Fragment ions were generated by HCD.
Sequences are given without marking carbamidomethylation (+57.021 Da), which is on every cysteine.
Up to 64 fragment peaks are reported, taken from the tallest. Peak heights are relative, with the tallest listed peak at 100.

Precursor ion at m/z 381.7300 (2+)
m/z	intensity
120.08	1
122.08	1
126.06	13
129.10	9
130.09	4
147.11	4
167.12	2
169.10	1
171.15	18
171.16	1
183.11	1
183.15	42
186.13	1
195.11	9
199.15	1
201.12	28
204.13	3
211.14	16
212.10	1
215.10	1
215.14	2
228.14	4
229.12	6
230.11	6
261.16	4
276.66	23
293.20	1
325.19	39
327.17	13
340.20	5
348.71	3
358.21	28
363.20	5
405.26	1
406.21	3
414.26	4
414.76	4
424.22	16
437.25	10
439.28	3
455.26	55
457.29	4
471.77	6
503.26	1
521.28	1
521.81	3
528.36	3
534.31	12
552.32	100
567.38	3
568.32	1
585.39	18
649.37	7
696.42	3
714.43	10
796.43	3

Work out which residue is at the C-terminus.
It is lysine (K).

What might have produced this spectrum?
LPPPPGGK (prob. 99%)

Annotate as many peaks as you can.
* 129.10 = y1-H2O
* 130.09 = y1-NH3
* 147.11 = y1
* 167.12 = internal PP-CO
* 183.15 = a2
* 186.13 = y2-H2O
* 195.11 = internal PP
* 204.13 = y2
* 211.14 = b2
* 212.10 = internal PGG
* 228.14 = y5(2+)
* 261.16 = y3
* 276.66 = y6(2+)
* 325.19 = y7(2+)
* 340.20 = y4-H2O
* 358.21 = y4
* 405.26 = b4
* 406.21 = internal PPPGG
* 455.26 = y5
* 503.26 = internal PPPPGG
* 552.32 = y6
* 649.37 = y7

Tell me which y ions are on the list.
y1, y2, y3, y4, y5, y6 and y7.